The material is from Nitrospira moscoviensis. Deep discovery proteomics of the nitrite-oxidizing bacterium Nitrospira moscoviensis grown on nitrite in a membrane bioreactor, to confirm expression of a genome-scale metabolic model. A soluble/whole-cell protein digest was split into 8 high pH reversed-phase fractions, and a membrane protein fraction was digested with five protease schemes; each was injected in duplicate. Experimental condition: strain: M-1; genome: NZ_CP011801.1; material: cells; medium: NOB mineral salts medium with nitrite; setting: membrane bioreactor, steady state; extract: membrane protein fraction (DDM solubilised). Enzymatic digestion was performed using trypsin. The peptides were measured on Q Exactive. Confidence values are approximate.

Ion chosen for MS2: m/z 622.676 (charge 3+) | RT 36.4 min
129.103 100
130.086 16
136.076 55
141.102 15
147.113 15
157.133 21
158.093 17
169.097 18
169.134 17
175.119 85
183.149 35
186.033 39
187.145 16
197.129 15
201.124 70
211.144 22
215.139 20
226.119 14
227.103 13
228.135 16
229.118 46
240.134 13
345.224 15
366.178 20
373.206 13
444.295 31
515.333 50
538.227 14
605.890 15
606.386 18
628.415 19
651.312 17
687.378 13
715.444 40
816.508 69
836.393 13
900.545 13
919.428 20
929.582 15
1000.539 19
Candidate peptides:
#1 DLHDGIGQTLTSLAVGLR | confident, 99%
Mods: none
Monoisotopic mass: 1865.0007 Da
Share of listed intensity explained: 51%
Cleavages seen: 12 of 17
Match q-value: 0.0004
From protein: histidine kinase (NITMOv2_3900, A0A0K2GI41)
Protein's organism: Nitrospira moscoviensis
Residues the ladder does not order: D1-L2, D4-G5, G7-Q8, L10-T11, G16-L17
Identified fragments:
ion	m/z
y1 +R	175.119
y3 +GL	345.224
y4 +V	444.295
y5 +A	515.333
y6 +L	628.415
y7 +S	715.444
y9 +LT	929.582
b2 +DL	229.118
b3 +H	366.178
b5 +DG	538.227
b6 +I	651.312
b8 +GQ	836.393
y1-NH3	158.093
b9-H2O	919.428
a2	201.124
int(TL-CO)	187.145
int(TL-H2O)	197.129
int(TL)	215.139
int(GIG)	228.135
int(TSLA)	373.206